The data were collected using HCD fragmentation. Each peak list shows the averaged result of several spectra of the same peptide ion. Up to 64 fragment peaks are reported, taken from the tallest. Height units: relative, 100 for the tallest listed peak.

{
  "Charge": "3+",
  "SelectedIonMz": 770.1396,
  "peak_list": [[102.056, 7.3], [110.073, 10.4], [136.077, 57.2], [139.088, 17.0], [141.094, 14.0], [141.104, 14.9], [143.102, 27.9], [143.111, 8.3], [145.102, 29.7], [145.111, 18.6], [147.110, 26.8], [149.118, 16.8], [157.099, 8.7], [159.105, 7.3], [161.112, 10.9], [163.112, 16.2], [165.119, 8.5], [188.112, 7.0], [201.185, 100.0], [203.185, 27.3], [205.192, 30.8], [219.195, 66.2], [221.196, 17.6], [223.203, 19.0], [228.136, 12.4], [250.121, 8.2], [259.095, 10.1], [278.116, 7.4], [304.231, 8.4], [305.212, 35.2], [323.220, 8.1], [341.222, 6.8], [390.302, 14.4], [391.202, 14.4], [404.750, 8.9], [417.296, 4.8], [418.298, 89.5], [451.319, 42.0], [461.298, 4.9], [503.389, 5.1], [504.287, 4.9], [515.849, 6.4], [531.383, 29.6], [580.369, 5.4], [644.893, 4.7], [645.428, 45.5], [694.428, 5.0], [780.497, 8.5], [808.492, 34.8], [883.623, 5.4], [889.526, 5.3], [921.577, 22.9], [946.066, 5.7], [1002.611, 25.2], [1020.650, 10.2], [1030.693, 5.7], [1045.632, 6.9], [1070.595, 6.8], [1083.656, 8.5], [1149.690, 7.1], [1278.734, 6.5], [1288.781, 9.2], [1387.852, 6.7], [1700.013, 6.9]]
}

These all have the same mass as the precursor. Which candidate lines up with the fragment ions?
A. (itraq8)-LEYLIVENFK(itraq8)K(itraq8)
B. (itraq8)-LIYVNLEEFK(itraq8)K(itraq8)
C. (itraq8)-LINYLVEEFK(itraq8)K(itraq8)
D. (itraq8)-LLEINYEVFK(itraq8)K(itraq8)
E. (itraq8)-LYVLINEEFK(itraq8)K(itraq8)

Final answer: C, (itraq8)-LINYLVEEFK(itraq8)K(itraq8). How many b and y ions match? 7 for A, 15 for B, 19 for C, 9 for D and 12 for E.

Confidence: 99%
Ion assignments: 102.056 is imm E | 136.077 is imm Y | 305.212 is whole tag | 390.302 is a1 | 391.202 is int. INY | 418.298 is b1 | 451.319 is y1 | 503.389 is a2 | 504.287 is int. INYL | 515.849 is y3²⁺ | 531.383 is b2 | 580.369 is y4²⁺ | 644.893 is y5²⁺ | 645.428 is b3 | 694.428 is y6²⁺ | 780.497 is a4 | 808.492 is b4 | 883.623 is y2 | 889.526 is y9²⁺ | 921.577 is b5 | 946.066 is y10²⁺ | 1020.650 is b6 | 1030.693 is y3 | 1149.690 is b7 | 1278.734 is b8 | 1288.781 is y5 | 1387.852 is y6